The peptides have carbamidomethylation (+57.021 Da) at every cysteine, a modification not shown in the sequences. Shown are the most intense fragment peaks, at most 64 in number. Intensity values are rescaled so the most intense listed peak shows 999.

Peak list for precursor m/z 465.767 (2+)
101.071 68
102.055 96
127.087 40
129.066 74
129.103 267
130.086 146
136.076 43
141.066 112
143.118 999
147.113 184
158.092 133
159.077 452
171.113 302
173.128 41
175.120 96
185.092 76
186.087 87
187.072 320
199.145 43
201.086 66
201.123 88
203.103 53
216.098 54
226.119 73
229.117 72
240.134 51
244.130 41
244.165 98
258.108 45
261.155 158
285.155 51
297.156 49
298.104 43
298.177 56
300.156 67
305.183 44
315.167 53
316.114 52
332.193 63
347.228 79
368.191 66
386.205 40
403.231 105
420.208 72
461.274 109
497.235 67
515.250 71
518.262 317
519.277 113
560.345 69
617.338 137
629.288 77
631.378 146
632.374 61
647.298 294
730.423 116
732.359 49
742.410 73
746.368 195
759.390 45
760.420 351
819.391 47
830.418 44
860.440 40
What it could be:
* AVEAVNTVK, firm, 99%
Molecular formula: C40H71N11O14
Explained intensity: 40%
Backbone bonds with an ion: 6 of 8
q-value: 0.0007
From protein: EF-hand domain-containing protein (D9Q98_001465, A0A9D4U051)
Protein positions: 194-202
Taxon: Chlorella vulgaris
Precursor neutral mass: 929.519 Da
Ion assignments: {"y1": 147.11, "y3": 347.23, "y4": 461.27, "y5": 560.35, "y6": 631.38, "y7": 760.42, "b2": 171.11, "b3": 300.16, "y1-H2O": 129.10, "y1-NH3": 130.09, "y7-H2O": 742.41, "a2": 143.12, "internal AVN": 285.16, "internal VNT-H2O": 297.16, "internal VNT": 315.17, "internal AVNT": 386.21, "imm. E": 102.06}

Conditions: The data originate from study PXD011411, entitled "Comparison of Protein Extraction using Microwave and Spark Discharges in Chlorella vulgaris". The biological material was derived from Chlorella vulgaris. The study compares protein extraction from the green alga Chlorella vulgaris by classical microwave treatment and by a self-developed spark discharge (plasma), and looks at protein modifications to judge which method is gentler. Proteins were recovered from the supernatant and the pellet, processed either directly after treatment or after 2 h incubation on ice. Sample details: material: whole cells; treatment: spark discharge; extract: pellet; time: directly processed. Proteins were subjected to digestion with trypsin. Run on Q Exactive, fragmented with HCD.